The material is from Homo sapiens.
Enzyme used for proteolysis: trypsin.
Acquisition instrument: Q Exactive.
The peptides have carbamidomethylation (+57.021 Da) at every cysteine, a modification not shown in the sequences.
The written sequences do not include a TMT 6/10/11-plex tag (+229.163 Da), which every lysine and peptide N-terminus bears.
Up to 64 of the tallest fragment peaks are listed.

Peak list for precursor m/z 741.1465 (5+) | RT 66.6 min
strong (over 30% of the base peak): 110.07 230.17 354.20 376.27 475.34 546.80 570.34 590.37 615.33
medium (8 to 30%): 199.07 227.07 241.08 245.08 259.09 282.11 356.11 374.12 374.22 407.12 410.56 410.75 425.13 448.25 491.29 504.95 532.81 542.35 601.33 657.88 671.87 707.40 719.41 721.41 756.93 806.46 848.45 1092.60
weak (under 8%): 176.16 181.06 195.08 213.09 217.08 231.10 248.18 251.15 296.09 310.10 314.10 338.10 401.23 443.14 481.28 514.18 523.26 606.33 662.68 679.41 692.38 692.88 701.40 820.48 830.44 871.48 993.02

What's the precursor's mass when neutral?
It is 3700.696 Da, since (m/z − 1.00728) × 5 gives that value.

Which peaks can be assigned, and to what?
376.27,y1 +K
475.34,y2 +V
590.37,y3 +D
719.41,y4 +E
848.45,y5 +E
374.22,b2 +SG
570.34,b4 +PV
707.40,b5 +H
354.20,b5²⁺
820.48,b6 +I
410.75,b6²⁺
1092.60,b9 +SGQ
546.80,b9²⁺
615.33,b10²⁺ +H
410.56,b10³⁺
671.87,b11²⁺ +L
448.25,b11³⁺
721.41,b12²⁺ +V
481.28,b12³⁺
756.93,b13²⁺ +A
504.95,b13³⁺
806.46,b14²⁺ +V
993.02,b17²⁺ +EED
701.40,y4-H2O
830.44,y5-H2O
606.33,b10-H2O²⁺
542.35,a4
679.41,a5
217.08,ED-CO internal
227.07,ED-H2O internal
231.10,EE-CO internal
241.08,EE-H2O internal
245.08,ED internal
251.15,HI internal
259.09,EE internal
356.11,EED-H2O internal
374.12,EED internal
110.07,imm H
230.17,tag ion

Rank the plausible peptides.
{"SGPVHISGQHLVAVEEDAES(+79.97)EDEEEEDVK": "99%"}

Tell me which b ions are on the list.
b2, b4, b5, b6, b9, b10, b11, b12, b13, b14 and b17.